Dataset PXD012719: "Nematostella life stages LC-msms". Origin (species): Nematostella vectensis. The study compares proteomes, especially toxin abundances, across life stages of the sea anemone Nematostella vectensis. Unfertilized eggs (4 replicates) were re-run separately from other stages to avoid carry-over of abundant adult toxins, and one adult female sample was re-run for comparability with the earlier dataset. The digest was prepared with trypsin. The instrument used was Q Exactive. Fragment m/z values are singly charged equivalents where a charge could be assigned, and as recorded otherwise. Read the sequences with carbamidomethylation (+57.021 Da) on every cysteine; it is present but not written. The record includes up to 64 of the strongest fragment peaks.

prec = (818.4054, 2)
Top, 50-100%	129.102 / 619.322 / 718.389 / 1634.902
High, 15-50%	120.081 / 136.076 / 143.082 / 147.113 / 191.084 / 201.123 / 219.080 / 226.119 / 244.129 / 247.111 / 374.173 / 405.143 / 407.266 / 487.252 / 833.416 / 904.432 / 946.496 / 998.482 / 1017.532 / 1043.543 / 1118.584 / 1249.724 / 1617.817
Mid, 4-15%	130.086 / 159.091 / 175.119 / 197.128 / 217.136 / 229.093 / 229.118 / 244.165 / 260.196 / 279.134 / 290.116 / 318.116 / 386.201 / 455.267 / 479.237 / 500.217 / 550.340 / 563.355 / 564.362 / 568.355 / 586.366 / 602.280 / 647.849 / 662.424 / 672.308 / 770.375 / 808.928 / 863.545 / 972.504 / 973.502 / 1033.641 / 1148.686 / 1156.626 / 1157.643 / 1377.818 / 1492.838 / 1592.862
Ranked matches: {"SMADLTAIDVPSRPY": "high"}
Calculated monoisotopic mass: 1634.7974 Da | Precursor mass error: -0.7 ppm | Bond coverage: 10 of 14 | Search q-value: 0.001 | Taxon: Nematostella vectensis | Peptide ends: one end was not made by the enzyme
Peak annotations:
mz,ion
279.13,y2 +PY
619.32,y5 +PSR
718.39,y6 +V
833.42,y7 +D
946.50,y8 +I
1017.53,y9 +A
1118.58,y10 +T
219.08,b2 +SM
290.12,b3 +A
405.14,b4 +D
500.22,b5-H2O
672.31,b7-H2O
191.08,a2
136.08,imm(Y)